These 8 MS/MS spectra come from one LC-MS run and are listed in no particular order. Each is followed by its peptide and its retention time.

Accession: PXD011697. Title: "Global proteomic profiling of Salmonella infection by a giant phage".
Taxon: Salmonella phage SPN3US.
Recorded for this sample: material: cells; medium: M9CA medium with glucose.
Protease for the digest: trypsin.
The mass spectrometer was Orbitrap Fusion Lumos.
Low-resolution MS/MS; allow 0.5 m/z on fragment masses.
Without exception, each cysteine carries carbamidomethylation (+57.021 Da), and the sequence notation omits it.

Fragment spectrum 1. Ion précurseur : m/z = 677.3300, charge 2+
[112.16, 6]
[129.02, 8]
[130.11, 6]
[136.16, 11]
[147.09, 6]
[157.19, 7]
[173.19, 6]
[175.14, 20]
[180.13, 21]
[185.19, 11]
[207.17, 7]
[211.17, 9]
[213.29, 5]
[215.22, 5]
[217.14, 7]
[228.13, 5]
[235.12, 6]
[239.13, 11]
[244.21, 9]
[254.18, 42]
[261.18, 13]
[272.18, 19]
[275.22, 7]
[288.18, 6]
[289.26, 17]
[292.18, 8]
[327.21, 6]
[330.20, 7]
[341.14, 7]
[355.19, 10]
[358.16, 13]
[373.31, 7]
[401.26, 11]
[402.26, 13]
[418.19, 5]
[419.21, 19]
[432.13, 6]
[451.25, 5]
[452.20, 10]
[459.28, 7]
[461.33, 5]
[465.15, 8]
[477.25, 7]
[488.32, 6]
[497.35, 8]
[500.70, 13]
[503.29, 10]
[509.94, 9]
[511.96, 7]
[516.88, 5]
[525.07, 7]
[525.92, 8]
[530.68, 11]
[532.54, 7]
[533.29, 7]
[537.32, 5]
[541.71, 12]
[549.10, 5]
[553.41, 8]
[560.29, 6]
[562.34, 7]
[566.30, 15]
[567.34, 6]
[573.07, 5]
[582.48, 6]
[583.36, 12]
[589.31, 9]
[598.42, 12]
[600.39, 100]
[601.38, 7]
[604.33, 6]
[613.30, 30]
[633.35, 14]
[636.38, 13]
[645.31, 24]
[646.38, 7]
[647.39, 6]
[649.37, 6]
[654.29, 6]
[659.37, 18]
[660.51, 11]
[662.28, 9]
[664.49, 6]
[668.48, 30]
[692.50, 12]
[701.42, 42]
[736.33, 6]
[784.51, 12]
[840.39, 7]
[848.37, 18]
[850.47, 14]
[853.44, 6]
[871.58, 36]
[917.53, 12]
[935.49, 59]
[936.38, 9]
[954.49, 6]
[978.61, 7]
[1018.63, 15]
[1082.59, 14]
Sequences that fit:
- ASLM[Oxidation]SM[Oxidation]TPTLNR 99%
What each peak is:
- y5+, 600.39
- y8+, 935.49
- b3-H2O+, 254.18
- y6+, 701.42
- parent-H2O++, 668.48
- y1+, 175.14
- b4+, 419.21
- b3+, 272.18
- y7+, 848.37
- y2+, 289.26
- y9+, 1082.59
- y3+, 402.26
- y5-NH3+, 583.36
- y9++, 541.71
- y10++, 598.42
- b4-H2O+, 401.26
- y4+, 503.29
- y8+ isotope, 936.38
- a3+, 244.21
- y5+ isotope, 601.38
- y1-H2O+, 157.19
- b5-H2O+, 488.32
- b7-H2O+, 736.33
RT: 48.7 min

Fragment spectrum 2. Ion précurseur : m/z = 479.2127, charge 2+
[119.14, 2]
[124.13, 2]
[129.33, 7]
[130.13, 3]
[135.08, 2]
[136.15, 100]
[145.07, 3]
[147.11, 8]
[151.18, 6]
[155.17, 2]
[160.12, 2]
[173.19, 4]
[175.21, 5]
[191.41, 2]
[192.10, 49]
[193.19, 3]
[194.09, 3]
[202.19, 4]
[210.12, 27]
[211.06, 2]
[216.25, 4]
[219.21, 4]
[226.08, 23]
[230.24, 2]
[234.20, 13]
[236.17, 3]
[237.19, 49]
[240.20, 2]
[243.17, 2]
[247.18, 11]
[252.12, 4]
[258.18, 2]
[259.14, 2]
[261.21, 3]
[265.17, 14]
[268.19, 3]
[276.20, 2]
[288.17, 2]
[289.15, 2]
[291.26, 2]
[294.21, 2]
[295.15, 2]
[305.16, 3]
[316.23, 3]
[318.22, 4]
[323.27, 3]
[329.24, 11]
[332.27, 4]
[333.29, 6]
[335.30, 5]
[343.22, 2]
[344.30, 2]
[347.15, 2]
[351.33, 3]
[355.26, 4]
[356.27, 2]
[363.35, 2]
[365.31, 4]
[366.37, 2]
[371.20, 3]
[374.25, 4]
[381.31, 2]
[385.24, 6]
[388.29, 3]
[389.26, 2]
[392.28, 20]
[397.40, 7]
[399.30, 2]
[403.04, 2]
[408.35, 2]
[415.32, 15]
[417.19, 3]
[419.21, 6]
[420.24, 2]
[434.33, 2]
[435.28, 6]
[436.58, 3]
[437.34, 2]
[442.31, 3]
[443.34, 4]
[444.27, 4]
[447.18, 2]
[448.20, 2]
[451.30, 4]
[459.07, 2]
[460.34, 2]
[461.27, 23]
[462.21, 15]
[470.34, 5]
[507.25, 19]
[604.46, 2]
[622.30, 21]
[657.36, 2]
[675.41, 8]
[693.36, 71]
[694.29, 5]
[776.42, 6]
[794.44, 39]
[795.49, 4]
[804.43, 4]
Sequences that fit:
- YTADDGTSK 99%
What each peak is:
- y7+, 693.36
- a2+, 237.19
- y8+, 794.44
- y6+, 622.30
- y4+, 392.28
- y5+, 507.25
- b2+, 265.17
- y2+, 234.20
- b2-H2O+, 247.18
- y1+, 147.11
- y8-H2O+, 776.42
- y3+, 335.30
- y7+ isotope, 694.29
- y8+ isotope, 795.49
- y4-H2O+, 374.25
- b4+, 451.30
RT: 27.8 min

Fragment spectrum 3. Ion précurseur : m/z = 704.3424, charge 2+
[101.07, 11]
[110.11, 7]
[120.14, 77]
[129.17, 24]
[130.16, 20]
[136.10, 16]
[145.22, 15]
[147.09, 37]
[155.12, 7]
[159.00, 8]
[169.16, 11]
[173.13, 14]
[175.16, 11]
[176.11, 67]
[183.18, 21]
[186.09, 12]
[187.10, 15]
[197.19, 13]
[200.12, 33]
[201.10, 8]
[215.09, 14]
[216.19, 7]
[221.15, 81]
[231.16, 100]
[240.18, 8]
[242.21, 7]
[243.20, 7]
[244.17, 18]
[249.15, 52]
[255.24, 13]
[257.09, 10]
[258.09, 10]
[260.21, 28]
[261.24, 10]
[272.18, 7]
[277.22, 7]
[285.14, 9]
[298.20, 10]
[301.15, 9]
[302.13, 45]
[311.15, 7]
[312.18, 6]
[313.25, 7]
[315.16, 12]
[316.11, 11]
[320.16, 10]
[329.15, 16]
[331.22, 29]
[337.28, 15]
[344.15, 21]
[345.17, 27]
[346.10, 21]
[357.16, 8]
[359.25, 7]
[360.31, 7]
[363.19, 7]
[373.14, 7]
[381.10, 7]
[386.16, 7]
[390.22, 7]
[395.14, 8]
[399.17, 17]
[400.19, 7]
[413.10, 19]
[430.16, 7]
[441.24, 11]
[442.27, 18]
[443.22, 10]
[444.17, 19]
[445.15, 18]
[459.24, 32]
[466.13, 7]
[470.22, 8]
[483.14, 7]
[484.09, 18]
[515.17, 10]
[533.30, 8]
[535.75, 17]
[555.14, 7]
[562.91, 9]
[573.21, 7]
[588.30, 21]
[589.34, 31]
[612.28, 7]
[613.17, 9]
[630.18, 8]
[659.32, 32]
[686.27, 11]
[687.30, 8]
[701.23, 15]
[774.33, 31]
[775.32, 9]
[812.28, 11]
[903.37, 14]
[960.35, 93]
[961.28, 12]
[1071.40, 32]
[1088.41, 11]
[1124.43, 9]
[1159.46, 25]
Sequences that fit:
- FTAQGEDAEQALK 99%
What each peak is:
- b2-H2O+, 231.16
- y9+, 960.35
- a2+, 221.15
- b2+, 249.15
- b3-H2O+, 302.13
- y1+, 147.09
- y6+, 659.32
- y4+, 459.24
- y7+, 774.33
- y3+, 331.22
- y2+, 260.21
- y11+, 1159.46
- y5+, 588.30
- y4-NH3+, 442.27
- y8+, 903.37
- y9+ isotope, 961.28
- y4-H2O+, 441.24
- y10+, 1088.41
- b3+, 320.16
- y7+ isotope, 775.32
- b4-H2O+, 430.16
- y3-H2O+, 313.25
- y2-H2O+, 242.21
RT: 40.1 min

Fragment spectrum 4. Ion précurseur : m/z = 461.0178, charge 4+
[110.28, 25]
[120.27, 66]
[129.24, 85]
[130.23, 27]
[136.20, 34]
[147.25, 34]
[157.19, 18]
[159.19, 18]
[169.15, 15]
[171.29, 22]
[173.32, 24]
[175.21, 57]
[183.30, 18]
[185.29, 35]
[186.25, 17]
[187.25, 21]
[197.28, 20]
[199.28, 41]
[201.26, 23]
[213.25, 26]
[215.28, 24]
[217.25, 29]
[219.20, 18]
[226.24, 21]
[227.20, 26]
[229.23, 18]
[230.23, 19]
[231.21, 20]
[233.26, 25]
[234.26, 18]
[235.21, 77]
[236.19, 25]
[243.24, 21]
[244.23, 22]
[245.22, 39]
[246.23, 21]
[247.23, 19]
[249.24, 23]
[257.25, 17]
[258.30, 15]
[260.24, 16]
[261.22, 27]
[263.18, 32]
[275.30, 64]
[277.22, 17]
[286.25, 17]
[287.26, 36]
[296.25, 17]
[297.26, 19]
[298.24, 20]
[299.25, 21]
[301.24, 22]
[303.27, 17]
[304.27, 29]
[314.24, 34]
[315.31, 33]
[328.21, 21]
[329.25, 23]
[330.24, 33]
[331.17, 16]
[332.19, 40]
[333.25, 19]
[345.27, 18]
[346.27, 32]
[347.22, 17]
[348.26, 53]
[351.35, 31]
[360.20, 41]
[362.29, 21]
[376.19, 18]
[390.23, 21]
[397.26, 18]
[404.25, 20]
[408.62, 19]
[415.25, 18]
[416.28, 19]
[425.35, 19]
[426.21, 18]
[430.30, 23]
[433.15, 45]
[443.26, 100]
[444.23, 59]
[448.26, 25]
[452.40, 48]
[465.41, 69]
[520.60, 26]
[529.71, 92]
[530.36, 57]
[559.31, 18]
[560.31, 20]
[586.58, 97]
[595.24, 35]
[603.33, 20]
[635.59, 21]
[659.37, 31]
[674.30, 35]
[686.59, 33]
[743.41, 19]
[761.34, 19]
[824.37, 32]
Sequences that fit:
- LDKLTVIELDRDLAAR 99%
What each peak is:
- y10++, 586.58
- y9++, 529.71
- y8++, 465.41
- y1+, 175.21
- b11+++, 433.15
- y12++, 686.59
- y4+, 430.30
- a3+, 329.25
- b2+ or y2-NH3+, 229.23
RT: 66.6 min

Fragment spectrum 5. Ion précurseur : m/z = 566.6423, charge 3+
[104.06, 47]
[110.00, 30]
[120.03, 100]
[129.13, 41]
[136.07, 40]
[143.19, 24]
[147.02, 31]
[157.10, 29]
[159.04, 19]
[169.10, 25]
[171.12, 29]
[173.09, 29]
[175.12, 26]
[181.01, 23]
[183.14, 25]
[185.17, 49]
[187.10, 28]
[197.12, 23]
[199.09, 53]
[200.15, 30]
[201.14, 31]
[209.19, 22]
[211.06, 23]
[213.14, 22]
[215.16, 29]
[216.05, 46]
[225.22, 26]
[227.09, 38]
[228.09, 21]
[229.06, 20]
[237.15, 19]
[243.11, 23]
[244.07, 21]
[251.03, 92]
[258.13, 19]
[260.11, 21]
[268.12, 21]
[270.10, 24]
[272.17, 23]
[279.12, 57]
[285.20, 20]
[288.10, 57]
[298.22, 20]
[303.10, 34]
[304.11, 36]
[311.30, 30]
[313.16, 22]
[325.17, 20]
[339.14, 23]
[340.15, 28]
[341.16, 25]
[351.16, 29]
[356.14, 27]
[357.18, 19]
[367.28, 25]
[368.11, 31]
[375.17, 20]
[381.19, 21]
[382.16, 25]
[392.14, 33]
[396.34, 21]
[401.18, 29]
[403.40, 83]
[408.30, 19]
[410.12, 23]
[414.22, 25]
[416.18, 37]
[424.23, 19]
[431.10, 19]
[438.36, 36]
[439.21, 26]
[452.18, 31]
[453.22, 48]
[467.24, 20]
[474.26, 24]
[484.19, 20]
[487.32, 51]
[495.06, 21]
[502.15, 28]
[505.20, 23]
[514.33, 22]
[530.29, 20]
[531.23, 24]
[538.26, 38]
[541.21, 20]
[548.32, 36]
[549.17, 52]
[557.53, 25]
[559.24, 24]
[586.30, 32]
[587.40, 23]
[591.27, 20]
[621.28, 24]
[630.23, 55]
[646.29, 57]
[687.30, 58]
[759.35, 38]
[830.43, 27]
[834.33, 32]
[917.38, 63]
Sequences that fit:
- DYILANSSFTVALGVK 99%
What each peak is:
- imm(F), 120.03
- a2+, 251.03
- y7+, 687.30
- b2+, 279.12
- y5+, 487.32
- y1-H2O+, 129.13
- imm(Y), 136.07
- y4+, 416.18
- y3+, 303.10
- b3+, 392.14
- y6+, 586.30
- y8+, 834.33
- y1+, 147.02
- b4+, 505.20
RT: 147.3 min

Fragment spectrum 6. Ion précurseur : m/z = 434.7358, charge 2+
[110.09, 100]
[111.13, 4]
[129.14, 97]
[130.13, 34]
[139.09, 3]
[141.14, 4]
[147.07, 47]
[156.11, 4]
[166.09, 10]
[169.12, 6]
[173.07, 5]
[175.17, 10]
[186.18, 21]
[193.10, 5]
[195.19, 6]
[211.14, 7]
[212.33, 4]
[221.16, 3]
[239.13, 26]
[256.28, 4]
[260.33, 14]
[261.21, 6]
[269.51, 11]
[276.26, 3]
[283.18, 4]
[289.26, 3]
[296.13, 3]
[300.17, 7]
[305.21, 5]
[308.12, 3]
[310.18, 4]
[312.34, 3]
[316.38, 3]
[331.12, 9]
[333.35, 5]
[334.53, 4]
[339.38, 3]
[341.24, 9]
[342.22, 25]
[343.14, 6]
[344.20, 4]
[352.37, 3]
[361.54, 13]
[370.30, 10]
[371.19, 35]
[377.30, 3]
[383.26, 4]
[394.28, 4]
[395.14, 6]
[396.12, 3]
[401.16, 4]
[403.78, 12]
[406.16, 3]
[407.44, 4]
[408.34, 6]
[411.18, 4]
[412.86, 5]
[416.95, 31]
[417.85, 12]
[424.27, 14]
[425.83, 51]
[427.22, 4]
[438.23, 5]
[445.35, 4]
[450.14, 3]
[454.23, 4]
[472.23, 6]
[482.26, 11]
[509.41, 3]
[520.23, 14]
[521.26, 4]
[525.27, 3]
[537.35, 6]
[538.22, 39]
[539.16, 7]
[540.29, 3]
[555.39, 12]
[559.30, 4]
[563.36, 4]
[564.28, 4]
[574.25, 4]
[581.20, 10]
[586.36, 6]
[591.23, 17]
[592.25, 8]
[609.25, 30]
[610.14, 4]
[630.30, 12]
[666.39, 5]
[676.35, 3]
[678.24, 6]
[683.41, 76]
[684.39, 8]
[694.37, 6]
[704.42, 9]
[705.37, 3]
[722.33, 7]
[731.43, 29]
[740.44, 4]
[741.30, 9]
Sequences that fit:
- HTANNALK 99%
What each peak is:
- y1-H2O+, 129.14
- parent-H2O++, 425.83
- y1+, 147.07
- b5+, 538.22
- b6+, 609.25
- y7+, 731.43
- b2+, 239.13
- b6-H2O+, 591.23
- b4+, 424.27
- y2+, 260.33
- b5-H2O+, 520.23
- y6+, 630.30
- b7-H2O+, 704.42
- y3+, 331.12
- b7+, 722.33
- a2+, 211.14
- b5+ isotope, 539.16
- b3+, 310.18
- y4+, 445.35
- y5+, 559.30
- b6+ isotope, 610.14
- b2-H2O+, 221.16
- b4-H2O+, 406.16
RT: 28.9 min

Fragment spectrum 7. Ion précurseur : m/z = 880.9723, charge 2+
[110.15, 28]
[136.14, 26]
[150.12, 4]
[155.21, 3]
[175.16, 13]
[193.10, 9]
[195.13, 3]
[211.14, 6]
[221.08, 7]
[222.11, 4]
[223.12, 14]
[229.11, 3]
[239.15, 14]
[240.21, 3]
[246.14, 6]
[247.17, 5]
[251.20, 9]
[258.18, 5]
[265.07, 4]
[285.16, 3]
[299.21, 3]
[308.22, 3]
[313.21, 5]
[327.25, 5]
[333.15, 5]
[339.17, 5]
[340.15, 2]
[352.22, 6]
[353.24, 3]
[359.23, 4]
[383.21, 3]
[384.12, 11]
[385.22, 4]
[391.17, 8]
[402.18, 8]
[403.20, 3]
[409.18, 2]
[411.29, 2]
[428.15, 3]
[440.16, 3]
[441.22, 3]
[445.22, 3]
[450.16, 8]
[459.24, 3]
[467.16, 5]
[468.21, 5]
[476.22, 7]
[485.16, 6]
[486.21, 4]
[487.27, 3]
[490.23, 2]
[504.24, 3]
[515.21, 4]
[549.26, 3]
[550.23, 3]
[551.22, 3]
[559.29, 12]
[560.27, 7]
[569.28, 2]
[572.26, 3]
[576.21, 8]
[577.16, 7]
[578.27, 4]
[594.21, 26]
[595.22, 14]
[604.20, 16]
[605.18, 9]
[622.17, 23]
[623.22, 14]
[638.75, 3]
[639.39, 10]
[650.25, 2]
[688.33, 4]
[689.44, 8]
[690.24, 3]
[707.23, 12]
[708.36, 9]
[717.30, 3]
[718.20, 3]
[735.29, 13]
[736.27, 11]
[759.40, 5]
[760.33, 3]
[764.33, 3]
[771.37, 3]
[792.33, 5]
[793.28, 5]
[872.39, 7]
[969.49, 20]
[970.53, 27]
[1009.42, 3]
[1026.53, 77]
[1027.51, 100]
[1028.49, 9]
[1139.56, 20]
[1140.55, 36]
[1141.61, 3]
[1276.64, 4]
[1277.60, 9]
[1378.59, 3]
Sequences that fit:
- GYYTHIGPLAETVIAR 99%
What each peak is:
- y10+, 1026.53
- imm(H), 110.15
- imm(Y), 136.14
- a5+, 594.21
- b5+, 622.17
- y9+, 969.49
- y11+, 1139.56
- b5-H2O+, 604.20
- y1+, 175.16
- b6+, 735.29
- a6+, 707.23
- y5+, 559.29
- b3+, 384.12
- a2+, 193.10
- b2+, 221.08
- b4+, 485.16
- y2+, 246.14
- b7+, 792.33
- y7+, 759.40
- b4-H2O+, 467.16
- y3+, 359.23
- b3+ isotope, 385.22
- y12+, 1276.64
- y6+, 688.33
- y2-NH3+, 229.11
- a7+, 764.33
- b6-H2O+, 717.30
RT: 62.6 min

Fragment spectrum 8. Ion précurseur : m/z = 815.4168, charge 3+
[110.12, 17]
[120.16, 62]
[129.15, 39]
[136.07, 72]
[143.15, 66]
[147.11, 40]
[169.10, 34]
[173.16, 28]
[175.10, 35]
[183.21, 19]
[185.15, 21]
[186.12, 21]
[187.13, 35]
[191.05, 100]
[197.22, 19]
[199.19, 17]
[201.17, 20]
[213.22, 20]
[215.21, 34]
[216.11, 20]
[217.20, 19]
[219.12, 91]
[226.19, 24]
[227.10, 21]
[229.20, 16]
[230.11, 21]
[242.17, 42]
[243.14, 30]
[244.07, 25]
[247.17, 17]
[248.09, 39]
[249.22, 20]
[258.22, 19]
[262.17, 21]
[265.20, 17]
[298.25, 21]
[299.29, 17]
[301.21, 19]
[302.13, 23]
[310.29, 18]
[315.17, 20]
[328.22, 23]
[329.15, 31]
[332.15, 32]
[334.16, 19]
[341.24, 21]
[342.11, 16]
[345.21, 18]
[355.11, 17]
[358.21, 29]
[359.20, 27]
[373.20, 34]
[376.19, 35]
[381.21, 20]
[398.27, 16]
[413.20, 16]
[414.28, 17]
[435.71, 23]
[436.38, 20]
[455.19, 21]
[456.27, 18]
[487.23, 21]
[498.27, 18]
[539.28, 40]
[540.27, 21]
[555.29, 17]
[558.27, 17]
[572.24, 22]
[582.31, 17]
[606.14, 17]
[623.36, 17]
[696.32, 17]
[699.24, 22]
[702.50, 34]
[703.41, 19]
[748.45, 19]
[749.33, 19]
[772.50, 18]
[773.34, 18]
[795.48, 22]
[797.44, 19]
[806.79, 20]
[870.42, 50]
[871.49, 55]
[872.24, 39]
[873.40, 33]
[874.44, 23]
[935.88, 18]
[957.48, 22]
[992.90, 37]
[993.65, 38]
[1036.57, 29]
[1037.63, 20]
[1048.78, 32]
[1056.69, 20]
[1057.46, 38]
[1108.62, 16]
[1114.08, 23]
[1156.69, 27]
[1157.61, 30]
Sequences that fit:
- SMIQNEATRPLVFSPAYYQTK 99%
What each peak is:
- a2+, 191.05
- b2+, 219.12
- imm(Y), 136.07
- imm(F), 120.16
- y15++, 871.49
- y7+, 870.42
- y1+, 147.11
- y4+, 539.28
- y1-H2O+, 129.15
- y2+, 248.09
- y18++, 1057.46
- y17++, 992.90
- y3+, 376.19
- y5+, 702.50
- b3+, 332.15
- y3-H2O+, 358.21
- y19++, 1114.08
- y7++, 435.71
- y8+, 957.48
- y2-H2O+, 230.11
- y5+ isotope, 703.41
- y6+, 773.34
RT: 72.3 min